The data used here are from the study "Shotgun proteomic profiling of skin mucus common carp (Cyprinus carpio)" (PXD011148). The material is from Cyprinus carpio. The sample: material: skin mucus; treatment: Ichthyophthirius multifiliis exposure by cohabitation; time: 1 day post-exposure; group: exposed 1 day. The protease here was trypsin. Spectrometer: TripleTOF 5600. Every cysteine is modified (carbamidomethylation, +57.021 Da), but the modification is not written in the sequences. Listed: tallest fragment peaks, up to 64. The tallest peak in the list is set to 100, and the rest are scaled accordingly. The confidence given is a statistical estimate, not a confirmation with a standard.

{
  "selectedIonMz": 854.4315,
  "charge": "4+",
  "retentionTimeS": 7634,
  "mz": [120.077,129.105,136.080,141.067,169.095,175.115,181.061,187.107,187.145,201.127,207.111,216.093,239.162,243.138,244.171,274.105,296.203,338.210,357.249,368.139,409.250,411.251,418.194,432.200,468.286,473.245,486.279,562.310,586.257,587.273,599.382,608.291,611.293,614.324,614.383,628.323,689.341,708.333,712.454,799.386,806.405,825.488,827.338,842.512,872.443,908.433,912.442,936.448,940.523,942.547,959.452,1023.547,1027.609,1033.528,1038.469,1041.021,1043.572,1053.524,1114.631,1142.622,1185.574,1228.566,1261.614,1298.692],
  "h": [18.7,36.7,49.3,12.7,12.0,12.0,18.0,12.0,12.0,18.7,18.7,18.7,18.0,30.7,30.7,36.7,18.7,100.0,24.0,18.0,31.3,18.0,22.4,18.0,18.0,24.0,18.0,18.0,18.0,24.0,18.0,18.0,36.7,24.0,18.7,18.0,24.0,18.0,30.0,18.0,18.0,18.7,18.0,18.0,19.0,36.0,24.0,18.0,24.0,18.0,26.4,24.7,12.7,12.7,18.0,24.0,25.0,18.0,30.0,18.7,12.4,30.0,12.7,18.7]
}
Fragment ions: y3 +LPK (357.249), y5 +IE (599.382), y6 +L (712.454), y8 +TE (942.547), y10 +AT (1114.631), y19^2+ (1041.021), b3 +(pyro)-QIL (338.210), b4 +A (409.250), b6 +SD (611.293), y4-H2O (468.286), y12-H2O (1298.692), b2-H2O (207.111), b24-NH3^2+ (1228.566), int ASD (274.105)
Potential peptides: {"(pyro)-QILASDLFSSAAFGGKDLM(ox)FSDATTELIELPK": "fairly high, 90%"}
Formula: C154H240N34O51S; Calculated monoisotopic mass: 3413.6952 Da; Error: +0.5 ppm; Observed mass: 3413.697 Da; Residues the ladder does not order: Q1-L3, S5-D6, L7-F13, G14-D22, A23-T24, T25-E26, I28-E29, L30-K32